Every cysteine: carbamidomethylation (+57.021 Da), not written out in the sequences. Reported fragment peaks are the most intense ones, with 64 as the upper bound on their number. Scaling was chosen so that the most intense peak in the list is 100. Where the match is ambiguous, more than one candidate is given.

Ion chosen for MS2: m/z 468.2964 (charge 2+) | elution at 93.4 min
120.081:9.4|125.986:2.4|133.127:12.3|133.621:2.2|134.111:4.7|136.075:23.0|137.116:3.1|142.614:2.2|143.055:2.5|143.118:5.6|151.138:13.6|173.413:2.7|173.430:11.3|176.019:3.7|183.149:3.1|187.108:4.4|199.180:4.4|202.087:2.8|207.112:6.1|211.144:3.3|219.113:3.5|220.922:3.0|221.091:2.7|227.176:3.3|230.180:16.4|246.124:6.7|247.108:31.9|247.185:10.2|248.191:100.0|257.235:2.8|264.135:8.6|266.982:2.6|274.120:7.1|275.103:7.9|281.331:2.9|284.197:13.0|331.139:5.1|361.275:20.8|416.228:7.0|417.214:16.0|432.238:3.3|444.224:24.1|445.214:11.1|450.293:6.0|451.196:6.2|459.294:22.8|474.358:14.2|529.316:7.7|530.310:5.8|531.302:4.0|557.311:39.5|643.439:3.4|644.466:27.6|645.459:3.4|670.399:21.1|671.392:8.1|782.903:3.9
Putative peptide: QYGLILPK[Label:2H(4)]
Est. probability: 99%
PTMs: a SILAC label on K8 | Chemical formula: C45H70[2H]4N10O11 | Precursor error: -0.8 ppm | Explained intensity: 66% | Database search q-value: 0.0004 | From protein: Nuclear speckle splicing regulatory protein 1 (NSRP1, Q9H0G5) | Protein's organism: Homo sapiens | Precursor neutral mass: 934.578 Da | Residues the ladder does not order: Q1-Y2, G3-L4
Assignments: 151.138 (y1), 248.191 (y2), 361.275 (y3), 474.358 (y4), 644.466 (y6), 133.127 (y1-H2O), 134.111 (y1-NH3), 230.180 (y2-H2O), 274.120 (b2-H2O), 275.103 (b2-NH3), 331.139 (b3-H2O), 444.224 (b4-H2O), 557.311 (b5-H2O), 670.399 (b6-H2O), 264.135 (a2), 459.294 (p-H2O^2), 183.149 (int LP-CO), 199.180 (int LI-CO), 211.144 (int LP), 221.091 (int YG), 227.176 (int LI), 284.197 (int GLI), 136.075 (imm(Y))

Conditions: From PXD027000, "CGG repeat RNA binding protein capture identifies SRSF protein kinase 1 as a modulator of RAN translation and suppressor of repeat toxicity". Organism of origin: Homo sapiens. The sample: strain: HEK293T; material: cells; extract: FLAG pull-down of PP7-tagged RNA. The proteins underwent trypsin digestion. Measured on Orbitrap Fusion (HCD).